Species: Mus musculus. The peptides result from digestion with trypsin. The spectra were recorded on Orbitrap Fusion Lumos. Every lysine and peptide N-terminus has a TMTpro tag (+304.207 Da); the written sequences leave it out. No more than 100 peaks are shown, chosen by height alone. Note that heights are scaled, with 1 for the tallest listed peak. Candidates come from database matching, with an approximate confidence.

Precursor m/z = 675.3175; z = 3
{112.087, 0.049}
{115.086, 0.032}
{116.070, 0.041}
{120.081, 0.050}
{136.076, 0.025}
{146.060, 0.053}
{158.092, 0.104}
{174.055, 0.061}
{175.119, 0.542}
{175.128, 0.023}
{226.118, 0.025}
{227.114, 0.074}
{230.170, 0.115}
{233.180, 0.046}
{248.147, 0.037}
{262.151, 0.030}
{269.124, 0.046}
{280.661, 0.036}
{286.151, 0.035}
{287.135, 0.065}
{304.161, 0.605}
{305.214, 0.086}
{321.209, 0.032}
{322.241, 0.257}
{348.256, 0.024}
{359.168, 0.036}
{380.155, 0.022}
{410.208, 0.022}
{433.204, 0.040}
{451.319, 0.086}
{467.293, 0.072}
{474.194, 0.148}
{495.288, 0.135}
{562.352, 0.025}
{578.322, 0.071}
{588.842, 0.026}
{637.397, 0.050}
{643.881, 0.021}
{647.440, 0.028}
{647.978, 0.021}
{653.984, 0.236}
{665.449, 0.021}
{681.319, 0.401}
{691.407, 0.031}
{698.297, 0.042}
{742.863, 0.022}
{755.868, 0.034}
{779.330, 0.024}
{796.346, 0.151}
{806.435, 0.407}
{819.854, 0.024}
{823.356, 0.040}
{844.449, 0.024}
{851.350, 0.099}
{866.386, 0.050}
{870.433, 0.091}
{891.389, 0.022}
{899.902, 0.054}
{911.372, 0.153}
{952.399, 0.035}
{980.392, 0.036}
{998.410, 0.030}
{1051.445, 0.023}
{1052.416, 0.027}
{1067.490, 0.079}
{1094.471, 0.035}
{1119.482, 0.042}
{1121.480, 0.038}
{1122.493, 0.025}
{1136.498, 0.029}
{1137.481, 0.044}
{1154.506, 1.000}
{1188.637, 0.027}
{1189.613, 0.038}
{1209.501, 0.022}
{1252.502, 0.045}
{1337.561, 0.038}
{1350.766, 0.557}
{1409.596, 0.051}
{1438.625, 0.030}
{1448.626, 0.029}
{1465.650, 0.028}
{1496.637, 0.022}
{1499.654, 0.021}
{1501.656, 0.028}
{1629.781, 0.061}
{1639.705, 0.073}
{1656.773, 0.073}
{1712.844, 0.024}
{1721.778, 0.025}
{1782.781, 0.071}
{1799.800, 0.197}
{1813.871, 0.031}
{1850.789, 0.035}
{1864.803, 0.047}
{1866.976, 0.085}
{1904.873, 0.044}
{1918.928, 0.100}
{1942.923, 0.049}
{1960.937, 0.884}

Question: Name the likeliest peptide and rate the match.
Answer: W[Trp->Kynurenin]M[Oxidation]IDSRDDFTEER (fairly confident)

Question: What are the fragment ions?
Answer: 112.09 (immonium R-NH3), 120.08 (immonium F), 158.09 (y1-NH3), 175.12 (y1), 286.15 (y2-H2O), 287.14 (y2-NH3), 304.16 (y2), 305.21 (intact tag), 359.17 (int(DSR)), 433.20 (y3), 467.29 (a1), 474.19 (int(DSRD)), 495.29 (b1), 578.32 (b2-CH4SO), 653.98 (parent-CH4SO+++), 681.32 (y5), 691.41 (b3-CH4SO), 796.35 (y6), 806.44 (b4-CH4SO), 870.43 (b4), 911.37 (y7), 1136.50 (y9-H2O), 1137.48 (y9-NH3), 1154.51 (y9), 1252.50 (y10-NH3), 1465.65 (y12-CH4SO), 1656.77 (b11-CH4SO)